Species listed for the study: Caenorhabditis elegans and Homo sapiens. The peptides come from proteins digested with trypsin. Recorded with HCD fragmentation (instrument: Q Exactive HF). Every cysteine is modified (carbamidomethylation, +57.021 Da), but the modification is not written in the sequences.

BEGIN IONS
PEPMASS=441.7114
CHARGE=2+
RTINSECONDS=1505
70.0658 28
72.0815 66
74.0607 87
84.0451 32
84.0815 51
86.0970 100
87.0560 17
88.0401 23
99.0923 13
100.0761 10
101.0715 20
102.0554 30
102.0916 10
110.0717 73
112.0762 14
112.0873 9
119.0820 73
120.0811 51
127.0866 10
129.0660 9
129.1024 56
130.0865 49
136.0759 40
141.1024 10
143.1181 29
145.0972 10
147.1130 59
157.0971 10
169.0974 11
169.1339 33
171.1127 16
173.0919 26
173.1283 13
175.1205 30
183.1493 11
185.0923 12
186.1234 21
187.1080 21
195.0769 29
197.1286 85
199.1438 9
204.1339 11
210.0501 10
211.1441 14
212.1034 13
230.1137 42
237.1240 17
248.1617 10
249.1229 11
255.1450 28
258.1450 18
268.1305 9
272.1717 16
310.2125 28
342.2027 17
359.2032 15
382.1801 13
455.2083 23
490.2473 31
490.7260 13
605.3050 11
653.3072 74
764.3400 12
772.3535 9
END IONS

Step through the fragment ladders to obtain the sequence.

Neutral mass 881.408 Da (precursor m/z 441.7114, 2+).

y series read C-terminus first; origin at water plus a proton (19.018):
y1 175.1205: +156.1027 = R
y2 272.1717: +97.0512 = P
y3 359.2032: +87.0315 = S
y4 490.2473: +131.0441 = M
y5 653.3072: +163.0599 = Y
What remains between the final y ion and the whole peptide (MH+)? 229.11 = a gap that could be Q + T

These steps get as far as [229.11]YMSPR, leaving the gaps open.

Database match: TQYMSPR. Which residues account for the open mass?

229.11 Da is TQ, whose residues add up to 229.106.
Whole peptide: calculated 881.407 Da, measured 881.408.

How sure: 98%
Ion assignments: 175.12 (y1 +R) | 272.17 (y2 +P) | 359.20 (y3 +S) | 490.25 (y4 +M) | 653.31 (y5 +Y) | 230.11 (b2 +TQ) | 255.15 (y2-NH3) | 764.34 (y6-NH3) | 382.18 (y6-H2O²⁺) | 212.10 (b2-H2O) | 74.06 (a1) | 70.07 (immonium P) | 84.05 (immonium Q-NH3) | 101.07 (immonium Q) | 112.09 (immonium R-NH3) | 136.08 (immonium Y)